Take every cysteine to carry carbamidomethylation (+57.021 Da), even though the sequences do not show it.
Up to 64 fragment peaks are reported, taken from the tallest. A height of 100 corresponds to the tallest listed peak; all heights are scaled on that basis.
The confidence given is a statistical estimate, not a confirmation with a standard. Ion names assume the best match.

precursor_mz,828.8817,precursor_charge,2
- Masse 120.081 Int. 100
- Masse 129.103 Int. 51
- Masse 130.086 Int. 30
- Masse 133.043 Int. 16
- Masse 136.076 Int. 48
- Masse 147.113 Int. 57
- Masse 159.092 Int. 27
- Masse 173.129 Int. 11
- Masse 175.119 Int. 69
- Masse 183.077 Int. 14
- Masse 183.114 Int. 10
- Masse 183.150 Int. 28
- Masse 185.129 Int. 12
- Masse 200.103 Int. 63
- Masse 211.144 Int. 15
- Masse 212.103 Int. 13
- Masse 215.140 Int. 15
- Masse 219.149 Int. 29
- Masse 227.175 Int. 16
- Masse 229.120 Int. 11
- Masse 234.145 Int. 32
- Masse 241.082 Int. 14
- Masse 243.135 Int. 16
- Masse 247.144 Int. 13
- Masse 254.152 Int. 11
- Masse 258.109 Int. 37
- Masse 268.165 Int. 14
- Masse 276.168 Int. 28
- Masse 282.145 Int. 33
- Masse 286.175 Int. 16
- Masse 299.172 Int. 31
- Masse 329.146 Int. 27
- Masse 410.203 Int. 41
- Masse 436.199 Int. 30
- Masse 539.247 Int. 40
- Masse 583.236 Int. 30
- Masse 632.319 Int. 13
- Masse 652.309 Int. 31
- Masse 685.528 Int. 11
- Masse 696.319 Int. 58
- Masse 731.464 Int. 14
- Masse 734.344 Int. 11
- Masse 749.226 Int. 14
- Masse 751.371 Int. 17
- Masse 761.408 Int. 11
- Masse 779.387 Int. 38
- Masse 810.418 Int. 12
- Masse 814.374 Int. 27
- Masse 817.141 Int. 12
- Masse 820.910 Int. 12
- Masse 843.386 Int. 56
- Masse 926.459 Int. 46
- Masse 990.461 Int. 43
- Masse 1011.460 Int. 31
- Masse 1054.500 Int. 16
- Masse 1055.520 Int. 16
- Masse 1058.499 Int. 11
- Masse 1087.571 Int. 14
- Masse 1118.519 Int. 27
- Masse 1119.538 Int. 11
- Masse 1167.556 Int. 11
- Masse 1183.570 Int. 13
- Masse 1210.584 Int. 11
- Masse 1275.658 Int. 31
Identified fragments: 175.119 [y1]; 276.168 [y2]; 436.199 [y3]; 583.236 [y4]; 696.319 [y5]; 843.386 [y6]; 990.461 [y7]; 1118.519 [y8]; 282.145 [b3]; 410.203 [b4]; 539.247 [b5]; 814.374 [b7]; 632.319 [y5-CH4SO]; 779.387 [y6-CH4SO]; 926.459 [y7-CH4SO]; 183.114 [a2]; 254.152 [a3]; 299.172 [int(VAQ)]; 329.146 [int(AQE)]; 120.081 [immonium F]; 133.043 [immonium C(cam)]
Peptide candidates:
1) (pyro)-QVAQEQFFLM(ox)CTR, probability 0.99
Theoretical neutral mass: 1655.7436 Da
Intensity explained: 47%
Cleavages seen: 10 of 12
Neutral mass: 1655.749 Da

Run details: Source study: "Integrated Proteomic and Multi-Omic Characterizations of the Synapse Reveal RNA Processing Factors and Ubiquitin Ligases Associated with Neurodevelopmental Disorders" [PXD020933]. Species listed for the study: Homo sapiens and Mus musculus. Recorded for this sample: strain: hiPSC-derived induced neurons; material: induced neurons; time: 3 weeks; extract: postsynaptic density fraction. Protein digestion was performed with trypsin. The peptide ions were fragmented by HCD; the mass spectrometer was Q Exactive.